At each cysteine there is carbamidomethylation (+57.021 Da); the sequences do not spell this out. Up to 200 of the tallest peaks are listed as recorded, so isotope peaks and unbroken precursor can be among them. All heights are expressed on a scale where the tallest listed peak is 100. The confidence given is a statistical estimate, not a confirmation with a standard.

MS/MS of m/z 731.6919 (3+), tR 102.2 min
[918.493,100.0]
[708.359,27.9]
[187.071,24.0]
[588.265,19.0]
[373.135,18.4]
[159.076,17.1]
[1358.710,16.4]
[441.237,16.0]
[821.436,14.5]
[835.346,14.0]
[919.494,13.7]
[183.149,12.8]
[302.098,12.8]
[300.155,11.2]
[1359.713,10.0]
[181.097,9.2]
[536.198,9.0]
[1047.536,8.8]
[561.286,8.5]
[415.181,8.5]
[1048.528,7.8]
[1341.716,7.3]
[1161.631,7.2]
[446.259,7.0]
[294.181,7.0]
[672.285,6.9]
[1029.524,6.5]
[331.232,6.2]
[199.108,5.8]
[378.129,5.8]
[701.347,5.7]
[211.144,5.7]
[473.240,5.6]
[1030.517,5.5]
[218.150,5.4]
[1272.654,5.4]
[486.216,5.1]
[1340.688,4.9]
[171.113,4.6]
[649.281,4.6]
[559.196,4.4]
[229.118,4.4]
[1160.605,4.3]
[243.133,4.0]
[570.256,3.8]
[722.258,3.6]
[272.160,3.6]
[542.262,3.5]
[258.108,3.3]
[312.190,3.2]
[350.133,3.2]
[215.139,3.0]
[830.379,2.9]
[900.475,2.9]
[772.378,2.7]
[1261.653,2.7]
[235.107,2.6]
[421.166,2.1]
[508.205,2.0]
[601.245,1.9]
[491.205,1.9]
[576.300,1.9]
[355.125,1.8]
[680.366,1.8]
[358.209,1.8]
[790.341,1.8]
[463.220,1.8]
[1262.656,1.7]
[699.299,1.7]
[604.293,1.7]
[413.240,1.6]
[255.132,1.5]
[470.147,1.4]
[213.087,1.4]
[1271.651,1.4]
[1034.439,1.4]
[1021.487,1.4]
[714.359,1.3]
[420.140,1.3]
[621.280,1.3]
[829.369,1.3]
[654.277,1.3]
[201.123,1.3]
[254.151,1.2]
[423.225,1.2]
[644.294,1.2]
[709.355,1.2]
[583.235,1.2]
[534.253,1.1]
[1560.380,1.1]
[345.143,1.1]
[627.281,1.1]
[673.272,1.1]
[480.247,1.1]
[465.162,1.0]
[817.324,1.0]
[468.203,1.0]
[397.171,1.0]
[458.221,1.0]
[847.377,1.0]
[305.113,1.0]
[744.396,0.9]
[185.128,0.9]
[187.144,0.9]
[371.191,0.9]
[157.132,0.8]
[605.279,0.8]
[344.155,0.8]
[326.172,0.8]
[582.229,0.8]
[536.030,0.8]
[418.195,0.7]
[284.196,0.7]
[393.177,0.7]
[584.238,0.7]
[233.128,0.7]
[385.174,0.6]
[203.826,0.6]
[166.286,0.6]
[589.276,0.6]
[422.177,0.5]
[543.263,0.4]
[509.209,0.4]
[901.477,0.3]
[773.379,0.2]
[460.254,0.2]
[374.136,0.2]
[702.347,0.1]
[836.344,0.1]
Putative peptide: DAIDADAYPTLEPLFDDIAK (prob. 99%)
Elemental formula: C99H149N21O35
Share of listed intensity explained: 77%
From protein: Cobalamin-independent methionine synthase MetE C-terminal/archaeal domain-containing protein (SMACR_06023, A0A8S8ZCZ2)
Residues: 231-250
Taxon: Sordaria macrospora
Order not fixed by the main ion series: D1-A2, A19-K20
Ion assignments: 218.150: y2+ +AK, 331.232: y3+ +I, 446.259: y4+ +D, 561.286: y5+ +D, 708.359: y6+ +F, 821.436: y7+ +L, 918.493: y8+ +P, 1047.536: y9+ +E, 1160.605: y10+ +L, 1261.653: y11+ +T, 1358.710: y12+ +P, 187.071: b2+ +DA, 300.155: b3+ +I, 415.181: b4+ +D, 486.216: b5+ +A, 601.245: b6+ +D, 672.285: b7+ +A, 835.346: b8+ +Y, 201.123: y2-NH3+, 900.475: y8-H2O+, 1029.524: y9-H2O+, 1340.688: y12-H2O+, 397.171: b4-H2O+, 468.203: b5-H2O+, 583.235: b6-H2O+, 654.277: b7-H2O+, 817.324: b8-H2O+, 159.076: a2+, 272.160: a3+, 458.221: a5+, 157.132: AI-CO internal, 171.113: PT-CO internal, 181.097: PT-H2O internal, 183.149: PL-CO internal, 185.128: AI internal, 187.144: TL-CO internal, 199.108: PT internal, 211.144: PL internal, 215.139: TL internal, 229.118: ID internal, 235.107: AY internal, 243.133: LE internal, 258.108: ADA internal, 294.181: PTL-H2O internal, 302.098: DAD internal, 312.190: PTL internal, 350.133: DAY internal, 358.209: PLF internal, 371.191: AIDA internal, 373.135: DADA internal, 378.129: FDD internal, 473.240: PLFD internal, 588.265: PLFDD internal, 701.347: PLFDDI internal, 374.136: DADA internal 13C, 584.238: b6-H2O+ 13C, 702.347: PLFDDI internal 13C, 836.344: b8+ 13C, 901.477: y8-H2O+ 13C, 919.494: y8+ 13C, 1262.656: y11+ 13C, 1359.713: y12+ 13C

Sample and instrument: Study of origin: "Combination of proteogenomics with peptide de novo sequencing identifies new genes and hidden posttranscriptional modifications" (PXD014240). Species: Sordaria macrospora. Digestion enzyme: trypsin.